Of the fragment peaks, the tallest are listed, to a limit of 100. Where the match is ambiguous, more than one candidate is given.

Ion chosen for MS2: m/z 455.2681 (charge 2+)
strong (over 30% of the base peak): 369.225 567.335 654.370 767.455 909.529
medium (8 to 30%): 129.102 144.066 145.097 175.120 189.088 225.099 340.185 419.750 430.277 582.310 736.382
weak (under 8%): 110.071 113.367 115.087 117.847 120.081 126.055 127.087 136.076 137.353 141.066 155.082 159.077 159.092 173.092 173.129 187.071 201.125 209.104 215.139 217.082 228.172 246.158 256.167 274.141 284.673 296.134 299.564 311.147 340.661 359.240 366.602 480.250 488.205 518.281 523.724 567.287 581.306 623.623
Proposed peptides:
1. AAISHAIAR (prob. 0.99)
Modified residues: none
Formula: C39H68N14O11
Calculated mass: 908.5192 Da
Precursor mass error: +2.7 ppm
Bond coverage: 8 of 8
Order not shown by the fragments: none
Assignments:
mz,ion
654.370,y6
909.529,precursor
567.335,y5
767.455,y7
430.277,y4
419.750,y8²⁺
175.120,y1
225.099,internal-SH
110.071,Imm-H
115.087,a2
296.134,internal-SHA
480.250,b5
359.240,y3
209.104,internal-HA
256.167,b3
173.129,internal-IS-CO
246.158,y2
228.172,a3
201.125,internal-IS

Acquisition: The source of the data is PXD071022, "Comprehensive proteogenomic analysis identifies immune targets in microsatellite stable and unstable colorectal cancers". The specimen is from Homo sapiens. Sample conditions: material: primary tumor tissue (colon); clinical group: colorectal adenocarcinoma; extract: HLA class I peptides (W6/32 immunoprecipitation). No protease step here; the peptides were measured undigested. The instrument in this experiment was Orbitrap Ascend.